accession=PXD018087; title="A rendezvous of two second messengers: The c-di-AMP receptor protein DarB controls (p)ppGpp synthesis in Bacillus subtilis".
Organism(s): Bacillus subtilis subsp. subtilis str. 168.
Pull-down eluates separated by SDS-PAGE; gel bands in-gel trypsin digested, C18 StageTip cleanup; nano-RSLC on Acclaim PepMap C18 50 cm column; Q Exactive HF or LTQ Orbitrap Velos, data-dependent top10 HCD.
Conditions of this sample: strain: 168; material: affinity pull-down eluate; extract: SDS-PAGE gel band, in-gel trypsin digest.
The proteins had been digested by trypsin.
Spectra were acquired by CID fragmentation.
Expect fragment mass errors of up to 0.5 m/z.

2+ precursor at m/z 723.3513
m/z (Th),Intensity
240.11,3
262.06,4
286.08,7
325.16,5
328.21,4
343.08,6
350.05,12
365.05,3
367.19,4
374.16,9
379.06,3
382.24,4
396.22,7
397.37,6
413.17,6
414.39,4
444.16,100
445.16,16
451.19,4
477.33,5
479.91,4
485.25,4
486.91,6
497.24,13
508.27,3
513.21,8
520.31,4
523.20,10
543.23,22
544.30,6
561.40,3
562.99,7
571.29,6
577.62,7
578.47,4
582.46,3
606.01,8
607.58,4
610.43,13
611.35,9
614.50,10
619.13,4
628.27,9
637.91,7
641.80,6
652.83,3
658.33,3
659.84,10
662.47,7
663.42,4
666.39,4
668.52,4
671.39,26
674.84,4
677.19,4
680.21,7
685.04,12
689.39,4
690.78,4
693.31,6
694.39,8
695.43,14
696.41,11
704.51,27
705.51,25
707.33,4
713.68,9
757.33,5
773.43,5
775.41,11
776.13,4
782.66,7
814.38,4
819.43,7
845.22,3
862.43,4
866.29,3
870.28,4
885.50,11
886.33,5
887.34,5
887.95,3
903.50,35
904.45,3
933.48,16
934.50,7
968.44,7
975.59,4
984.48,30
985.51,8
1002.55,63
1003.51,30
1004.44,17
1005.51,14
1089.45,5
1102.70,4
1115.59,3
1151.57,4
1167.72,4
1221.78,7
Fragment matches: 444.16 = y4 | 543.23 = y5 +V | 614.50 = y6 +A | 671.39 = y7 +G | 933.48 = y9 +DF | 513.21 = b5 | 628.27 = b6 +D | 775.41 = b7 +F | 903.50 = b9 +GA | 1002.55 = b10 +V | 325.16 = b3-H2O | 610.43 = b6-H2O | 757.33 = b7-H2O | 814.38 = b8-H2O | 885.50 = b9-H2O | 984.48 = b10-H2O | 485.25 = a5 | 445.16 = y4 iso1 | 544.30 = y5 iso1 | 886.33 = b9-H2O iso1 | 904.45 = b9 iso1 | 934.50 = y9 iso1 | 1003.51 = b10 iso1
Interpretation: EVNVADFGAVPDGR
Match probability: 90%
Modifications: none; Elemental formula: C62H96N18O22; Precursor mass error: -4.6 ppm; Cleavages seen: 6 of 13; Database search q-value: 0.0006; Order not shown by the fragments: E1-A5, P11-R14